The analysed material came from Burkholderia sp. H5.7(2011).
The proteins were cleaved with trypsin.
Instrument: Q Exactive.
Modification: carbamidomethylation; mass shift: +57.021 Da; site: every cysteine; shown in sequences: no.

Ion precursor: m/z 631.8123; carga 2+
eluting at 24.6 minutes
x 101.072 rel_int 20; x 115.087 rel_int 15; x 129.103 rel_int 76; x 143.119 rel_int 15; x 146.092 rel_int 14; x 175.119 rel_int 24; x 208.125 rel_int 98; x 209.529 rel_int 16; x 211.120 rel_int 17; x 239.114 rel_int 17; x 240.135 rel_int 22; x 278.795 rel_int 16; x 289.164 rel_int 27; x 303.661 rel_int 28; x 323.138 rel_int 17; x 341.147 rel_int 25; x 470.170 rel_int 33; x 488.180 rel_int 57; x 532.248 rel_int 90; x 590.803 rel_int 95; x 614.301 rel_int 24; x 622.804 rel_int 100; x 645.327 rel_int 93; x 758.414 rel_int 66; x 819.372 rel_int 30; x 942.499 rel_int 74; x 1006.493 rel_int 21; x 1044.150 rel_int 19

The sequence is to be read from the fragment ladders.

Precursor (2+) at m/z 631.8123: neutral mass 1261.610 Da.

For the y series, read from the C-terminus and start from water plus a proton (19.018):
y1 175.119: +156.101 = R
y2 289.164: +114.045 = N
y4 532.248: +243.084 = possibly D + Q, or E + N, or G + W
y5 645.327: +113.079 = L/I
y6 758.414: +113.087 = L/I
y8 1006.493: +248.079 = possibly M(+15.99) + T
From the last y ion up to MH+: 256.12 = perhaps Q + Q

What the steps support is [256.12][248.079]LL[243.084]NR; they leave the rest open. I and L are not distinguished.

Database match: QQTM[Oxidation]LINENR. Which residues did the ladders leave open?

The gap of 256.12 is QQ, calculated 256.117.
The gap of 248.079 is TM[Oxidation], calculated 248.083.
The gap of 243.084 is NE, calculated 243.086.
Calculated mass 1261.608 Da; observed 1261.610 Da.

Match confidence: high
Explained peaks:
101.07 a(1)
175.12 y(1)
239.11 b(2)-H2O
289.16 y(2)
341.15 b(3)-NH3
488.18 b(4)-NH3
532.25 y(4)
622.80 p-H2O++
645.33 y(5)
758.41 y(6)
942.50 y(8)-CH4SO
1006.49 y(8)